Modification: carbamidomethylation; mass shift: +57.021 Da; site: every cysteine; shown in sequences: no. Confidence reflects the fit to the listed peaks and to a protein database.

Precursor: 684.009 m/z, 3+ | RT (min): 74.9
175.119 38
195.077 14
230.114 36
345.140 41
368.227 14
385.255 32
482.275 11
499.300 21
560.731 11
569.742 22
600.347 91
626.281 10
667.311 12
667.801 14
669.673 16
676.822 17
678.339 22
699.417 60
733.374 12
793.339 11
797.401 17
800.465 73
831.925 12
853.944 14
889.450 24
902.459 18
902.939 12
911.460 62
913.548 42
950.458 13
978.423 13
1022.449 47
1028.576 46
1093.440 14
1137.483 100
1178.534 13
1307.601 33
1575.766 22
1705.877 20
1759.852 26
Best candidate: TQDIQLVADDLTVTNPIR with a calcium ion in place of two protons (+37.947 Da) (unlocalised), strong, 90%
Precursor neutral mass: 2049.005 Da
Peak identities:
175.119 38 y1
195.077 14 unassigned
230.114 36 b2
345.140 41 b3
368.227 14 y3-NH3
385.255 32 y3
482.275 11 y4-NH3
499.300 21 y4
560.731 11 unassigned
569.742 22 unassigned
600.347 91 y5
626.281 10 unassigned
667.311 12 unassigned
667.801 14 unassigned
669.673 16 unassigned
676.822 17 unassigned
678.339 22 precursor-NH3+++
699.417 60 y6
733.374 12 unassigned
793.339 11 unassigned
797.401 17 unassigned
800.465 73 y7
831.925 12 unassigned
853.944 14 unassigned
889.450 24 unassigned
902.459 18 unassigned
902.939 12 unassigned
911.460 62 unassigned
913.548 42 y8
950.458 13 unassigned
978.423 13 unassigned
1022.449 47 b9
1028.576 46 y9
1093.440 14 unassigned
1137.483 100 b10
1178.534 13 unassigned
1307.601 33 unassigned
1575.766 22 y14-NH3
1705.877 20 y15
1759.852 26 unassigned

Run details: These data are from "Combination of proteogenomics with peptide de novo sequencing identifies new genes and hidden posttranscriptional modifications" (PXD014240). The sample was obtained from Sordaria macrospora. Recorded for this sample: strain: R19027 (wild type); genotype: wild type; genome: PRJNA391581; material: mycelium; time: 7 days; medium: BMM liquid medium; method: trypsin digestion, pH 8. Proteins were subjected to digestion with trypsin.